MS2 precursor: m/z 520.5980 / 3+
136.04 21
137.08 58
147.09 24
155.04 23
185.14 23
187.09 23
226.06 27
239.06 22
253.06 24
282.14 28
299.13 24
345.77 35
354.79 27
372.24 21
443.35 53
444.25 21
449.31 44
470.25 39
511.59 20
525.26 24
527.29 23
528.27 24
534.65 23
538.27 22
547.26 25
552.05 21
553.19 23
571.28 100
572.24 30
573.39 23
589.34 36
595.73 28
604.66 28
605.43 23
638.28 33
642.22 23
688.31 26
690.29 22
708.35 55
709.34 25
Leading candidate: LTHDASNIHTSTPR(+10.01), probability 0.99
Mods: a heavy SILAC label on R14
Chemical formula: C58[13C]6H104N18[15N]4O23
Monoisotopic mass: 1558.7727 Da
Explained intensity: 48%
Bond coverage: 9 of 13
Source protein: WD repeat-containing protein 47 (WDR47, O94967)
Protein's organism: Homo sapiens
Observed mass: 1558.772 Da
Labelled peaks:
- y1+ +R(+10.01), 185.14
- y2+ +P, 282.14
- y4+ +ST, 470.25
- y5+ +T, 571.28
- y6+ +H, 708.35
- y6++, 354.79
- y10++, 547.26
- y11++ +D, 604.66
- b5+, 538.27
- b11++, 589.34
- b13++ +TP, 688.31
- y5-H2O+, 553.19
- y6-H2O+, 690.29
- a2+, 187.09
- y12+++ or b4-H2O+, 449.31
- y5+ iso1, 572.24
- y6+ iso1, 709.34

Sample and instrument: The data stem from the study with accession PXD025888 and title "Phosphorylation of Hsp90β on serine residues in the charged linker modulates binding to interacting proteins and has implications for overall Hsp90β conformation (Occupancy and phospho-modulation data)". The sample is from Homo sapiens. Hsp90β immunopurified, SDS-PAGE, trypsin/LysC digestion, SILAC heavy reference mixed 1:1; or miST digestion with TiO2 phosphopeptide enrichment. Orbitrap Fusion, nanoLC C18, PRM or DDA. Acquired on Orbitrap Fusion. Expect fragment mass errors of up to 0.5 m/z.